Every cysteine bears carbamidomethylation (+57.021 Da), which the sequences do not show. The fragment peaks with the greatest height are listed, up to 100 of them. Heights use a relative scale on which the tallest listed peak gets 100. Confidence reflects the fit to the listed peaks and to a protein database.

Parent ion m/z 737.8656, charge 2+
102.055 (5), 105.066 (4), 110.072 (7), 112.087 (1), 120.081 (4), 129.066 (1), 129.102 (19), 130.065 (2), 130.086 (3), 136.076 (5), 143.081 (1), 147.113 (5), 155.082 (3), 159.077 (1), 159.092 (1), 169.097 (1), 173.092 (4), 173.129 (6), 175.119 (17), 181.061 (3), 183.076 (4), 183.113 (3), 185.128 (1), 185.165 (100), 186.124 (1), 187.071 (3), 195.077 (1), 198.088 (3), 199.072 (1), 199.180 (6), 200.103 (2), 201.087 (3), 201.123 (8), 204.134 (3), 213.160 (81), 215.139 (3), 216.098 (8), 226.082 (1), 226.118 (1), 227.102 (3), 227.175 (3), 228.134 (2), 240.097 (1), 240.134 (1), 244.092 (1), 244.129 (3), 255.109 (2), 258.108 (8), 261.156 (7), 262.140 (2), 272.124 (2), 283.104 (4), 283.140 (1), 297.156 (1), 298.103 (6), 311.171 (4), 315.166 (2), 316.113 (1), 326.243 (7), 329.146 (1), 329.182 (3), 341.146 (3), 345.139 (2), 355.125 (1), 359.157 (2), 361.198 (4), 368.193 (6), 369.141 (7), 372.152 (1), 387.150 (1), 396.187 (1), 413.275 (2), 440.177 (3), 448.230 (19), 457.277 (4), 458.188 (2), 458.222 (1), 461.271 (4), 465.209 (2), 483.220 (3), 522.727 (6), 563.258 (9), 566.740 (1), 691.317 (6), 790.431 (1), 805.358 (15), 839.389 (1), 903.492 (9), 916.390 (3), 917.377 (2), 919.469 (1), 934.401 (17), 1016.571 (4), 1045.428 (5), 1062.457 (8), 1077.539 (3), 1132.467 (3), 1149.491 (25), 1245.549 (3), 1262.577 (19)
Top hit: VILSQENQDSWR
Est. probability: 99%
Modified residues: none
Theoretical neutral mass: 1473.7212 Da
Mass error: -3.1 ppm
Bond coverage: 10 of 11
Neutral mass: 1473.717 Da
Order taken from the database: V1-I2
Assignments:
  175.119 y(1)+
  361.198 y(2)+
  448.230 y(3)+
  563.258 y(4)+
  691.317 y(5)+
  805.358 y(6)+
  934.401 y(7)+
  1062.457 y(8)+
  1149.491 y(9)+
  1262.577 y(10)+
  213.160 b(2)+
  326.243 b(3)+
  413.275 b(4)+
  916.390 y(7)-H2O+
  917.377 y(7)-NH3+
  1045.428 y(8)-NH3+
  522.727 y(8)-H2O++
  1132.467 y(9)-NH3+
  566.740 y(9)-NH3++
  1245.549 y(10)-NH3+
  185.165 a(2)+
  173.129 int LS-CO
  183.113 int LS-H2O
  198.088 int SQ-H2O
  199.180 int IL-CO
  201.123 int LS
  216.098 int SQ
  226.082 int EN-H2O
  227.175 int IL
  240.097 int QE-H2O
  244.092 int EN
  258.108 int QE
  311.171 int LSQ-H2O
  329.182 int LSQ
  345.139 int SQE
  372.152 int QEN
  458.222 int LSQE
  102.055 imm(E)
  112.087 imm(R-NH3)
  159.092 imm(W)
Looks chimeric with: EADAALGSANITVNK [z=2] - y(1)+ 147.113, b(2)+ 201.087, y(2)+ 261.156, b(3)+ 316.113, b(4)+ 387.150, b(5)+ 458.188, y(4)+ 461.271, y(9)+ 903.492, y(10)+ 1016.571

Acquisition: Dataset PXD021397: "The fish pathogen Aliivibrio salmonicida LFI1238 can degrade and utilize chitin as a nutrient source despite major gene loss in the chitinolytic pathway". Sample species: Aliivibrio salmonicida LFI1238. The sample: strain: LFI1238; medium: minimal medium with 1% beta-chitin as sole carbon source; time: mid-exponential phase. The protein sample was treated with trypsin for digestion. Mass spectrometer Q Exactive, fragmentation HCD.